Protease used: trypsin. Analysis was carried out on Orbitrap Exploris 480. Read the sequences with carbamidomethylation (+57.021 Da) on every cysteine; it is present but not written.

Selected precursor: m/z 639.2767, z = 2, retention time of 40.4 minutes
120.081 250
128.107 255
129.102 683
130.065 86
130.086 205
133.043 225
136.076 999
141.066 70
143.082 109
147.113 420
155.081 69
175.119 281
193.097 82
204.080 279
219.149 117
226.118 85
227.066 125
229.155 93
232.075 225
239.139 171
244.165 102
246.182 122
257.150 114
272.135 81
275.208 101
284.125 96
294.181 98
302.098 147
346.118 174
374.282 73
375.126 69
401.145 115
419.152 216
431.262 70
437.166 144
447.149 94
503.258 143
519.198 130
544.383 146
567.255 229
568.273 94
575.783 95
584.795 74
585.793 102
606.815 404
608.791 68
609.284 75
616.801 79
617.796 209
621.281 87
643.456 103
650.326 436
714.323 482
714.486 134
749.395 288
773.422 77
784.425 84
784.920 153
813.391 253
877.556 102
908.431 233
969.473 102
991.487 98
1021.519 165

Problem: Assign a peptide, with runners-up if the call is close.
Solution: EDGYVFSSAM(+15.99)R 99%

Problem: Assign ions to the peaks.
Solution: 175.119 [y1 +R]; 567.255 [y5]; 714.323 [y6 +F]; 813.391 [y7 +V]; 302.098 [b3 +EDG]; 503.258 [y5-CH4SO]; 650.326 [y6-CH4SO]; 749.395 [y7-CH4SO]; 969.473 [y9-CH4SO]; 227.066 [b2-H2O]; 447.149 [b4-H2O]; 120.081 [F immonium]; 136.076 [Y immonium]

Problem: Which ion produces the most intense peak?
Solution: m/z 136.076 represents Y immonium, namely the immonium ion of tyrosine.